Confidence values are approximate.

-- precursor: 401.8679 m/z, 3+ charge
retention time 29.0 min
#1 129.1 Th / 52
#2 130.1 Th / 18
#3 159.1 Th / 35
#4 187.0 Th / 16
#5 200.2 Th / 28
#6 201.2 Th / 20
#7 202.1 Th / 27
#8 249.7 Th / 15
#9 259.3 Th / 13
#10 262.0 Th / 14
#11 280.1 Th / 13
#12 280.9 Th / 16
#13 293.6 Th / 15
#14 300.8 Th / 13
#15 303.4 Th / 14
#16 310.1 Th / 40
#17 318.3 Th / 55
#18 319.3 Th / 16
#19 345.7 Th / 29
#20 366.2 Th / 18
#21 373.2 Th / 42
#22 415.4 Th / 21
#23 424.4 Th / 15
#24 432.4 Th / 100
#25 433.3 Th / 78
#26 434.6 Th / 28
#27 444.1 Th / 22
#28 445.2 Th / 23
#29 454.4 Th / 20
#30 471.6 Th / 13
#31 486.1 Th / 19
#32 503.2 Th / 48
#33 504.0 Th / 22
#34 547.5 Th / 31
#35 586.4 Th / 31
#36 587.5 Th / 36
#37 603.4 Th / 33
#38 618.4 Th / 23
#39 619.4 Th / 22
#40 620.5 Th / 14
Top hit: AKWEAWNGNK - high
Elemental formula: C55H78N16O15
Monoisotopic mass: 1202.5833 Da
Precursor mass error: -1.1 ppm
Intensity explained: 34%
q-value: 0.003
Annotated peaks: {"imm W": 159.1, "b2": 200.2, "y5(2+)": 310.1, "y3": 318.3, "y4": 432.4, "b7(2+)": 444.1, "y8(2+)": 503.2, "b5": 586.4, "y5": 618.4}

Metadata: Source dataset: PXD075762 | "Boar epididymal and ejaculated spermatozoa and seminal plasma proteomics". The sample was sourced from Sus scrofa domesticus. Experimental condition: strain: Pietrain; material: epididymal spermatozoa; health: mature fertile; fraction: gel band 19; extract: SDS extraction, SDS-PAGE in-gel tryptic digest. Protease: trypsin. Instrument used: LTQ Orbitrap Velos. Fragmentation used: CID. Fragment m/z values are accurate only to about 0.5.